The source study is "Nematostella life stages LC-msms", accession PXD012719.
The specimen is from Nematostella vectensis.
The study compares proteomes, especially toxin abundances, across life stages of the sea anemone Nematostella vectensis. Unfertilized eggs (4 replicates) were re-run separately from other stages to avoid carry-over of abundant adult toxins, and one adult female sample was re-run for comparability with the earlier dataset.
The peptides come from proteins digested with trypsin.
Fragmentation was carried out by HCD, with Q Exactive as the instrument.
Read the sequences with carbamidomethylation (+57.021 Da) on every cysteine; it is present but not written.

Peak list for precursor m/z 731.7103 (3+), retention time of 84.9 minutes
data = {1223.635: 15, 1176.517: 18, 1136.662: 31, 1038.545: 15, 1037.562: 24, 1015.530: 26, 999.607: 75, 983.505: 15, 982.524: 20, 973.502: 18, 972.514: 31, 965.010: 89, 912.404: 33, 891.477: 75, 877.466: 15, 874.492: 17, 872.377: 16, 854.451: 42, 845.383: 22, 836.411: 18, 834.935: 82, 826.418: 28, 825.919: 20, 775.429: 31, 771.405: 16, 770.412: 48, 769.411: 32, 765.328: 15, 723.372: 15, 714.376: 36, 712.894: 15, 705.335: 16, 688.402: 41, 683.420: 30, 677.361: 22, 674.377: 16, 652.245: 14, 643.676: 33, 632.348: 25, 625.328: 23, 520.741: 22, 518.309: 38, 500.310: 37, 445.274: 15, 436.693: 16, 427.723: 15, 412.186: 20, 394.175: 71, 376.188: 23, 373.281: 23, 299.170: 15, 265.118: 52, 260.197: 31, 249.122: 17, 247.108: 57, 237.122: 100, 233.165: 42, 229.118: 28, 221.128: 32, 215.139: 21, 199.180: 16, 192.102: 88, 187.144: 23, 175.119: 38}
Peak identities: 260.197 is y2 +IK; 373.281 is y3 +L; 187.144 is y3++; 999.607 is y9; 500.310 is y9++; 1136.662 is y10 +H; 712.894 is y12++ +CK; 770.412 is y13++ +D; 834.935 is y14++ +E; 891.477 is y15++ +I; 965.010 is y16++ +F; 643.676 is y16+++; 1015.530 is y17++ +T; 677.361 is y17+++; 265.118 is b2 +YT; 412.186 is b3 +F; 826.418 is y14-NH3++; 247.108 is b2-H2O; 394.175 is b3-H2O; 1176.517 is b9-H2O; 845.383 is b14-H2O++; 237.122 is a2; 215.139 is int TI; 221.128 is int TF-CO; 249.122 is int TF
Suggested sequence: YTFIEDCKHPESVTILIK [0.99]
Error: -4.4 ppm; Intensity explained: 52%; Cleavages seen: 10 of 17; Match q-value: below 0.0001; Protein match: Uncharacterized protein (NEMVEDRAFT_v1g160314, A7RLY5); Protein's organism: Nematostella vectensis